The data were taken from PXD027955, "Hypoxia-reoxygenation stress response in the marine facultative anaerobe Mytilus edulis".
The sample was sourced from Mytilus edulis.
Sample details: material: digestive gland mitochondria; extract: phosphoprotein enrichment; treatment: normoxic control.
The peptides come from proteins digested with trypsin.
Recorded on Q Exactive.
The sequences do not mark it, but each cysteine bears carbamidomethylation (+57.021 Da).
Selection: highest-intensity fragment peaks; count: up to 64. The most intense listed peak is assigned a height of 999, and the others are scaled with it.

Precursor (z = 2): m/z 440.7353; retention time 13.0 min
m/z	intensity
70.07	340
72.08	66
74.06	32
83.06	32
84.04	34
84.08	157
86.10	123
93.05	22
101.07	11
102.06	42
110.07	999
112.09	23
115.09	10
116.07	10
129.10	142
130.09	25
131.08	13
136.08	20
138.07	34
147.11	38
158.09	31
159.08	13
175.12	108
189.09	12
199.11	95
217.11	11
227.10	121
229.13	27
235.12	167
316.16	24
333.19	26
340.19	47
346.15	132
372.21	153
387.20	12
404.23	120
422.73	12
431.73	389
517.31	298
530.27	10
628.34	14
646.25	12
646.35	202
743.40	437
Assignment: HPELASAR
Match probability: 99%
Elemental formula: C37H61N13O12
Matched intensity: 86%
Protein match: CTNNA (MEDL_25726, A0A8S3RZT4)
Organism: Mytilus edulis
Observed mass: 879.456 Da
Stretches of unproven order: S6-A7
Annotated peaks: 110.07 is immonium H | 743.40 is y7 | 431.73 is precursor-18(2+) | 70.07 is immonium P | 517.31 is y5 | 646.35 is y6 | 235.12 is b2 | 372.21 is y7(2+) | 346.15 is b3-18 | 86.10 is immonium L/I | 227.10 is PE internal | 404.23 is y4 | 175.12 is y1 | 199.11 is PE-28 internal | 340.19 is PEL internal | 102.06 is immonium E | 84.04 is immonium E-18 | 158.09 is y1-17 | 229.13 is y2-17 | 333.19 is y3 | 316.16 is y3-17 | 112.09 is immonium R-17 | 628.34 is y6-18 | 131.08 is AS-28 internal | 159.08 is AS internal | 387.20 is y4-17 | 217.11 is b2-18 | 530.27 is b5-18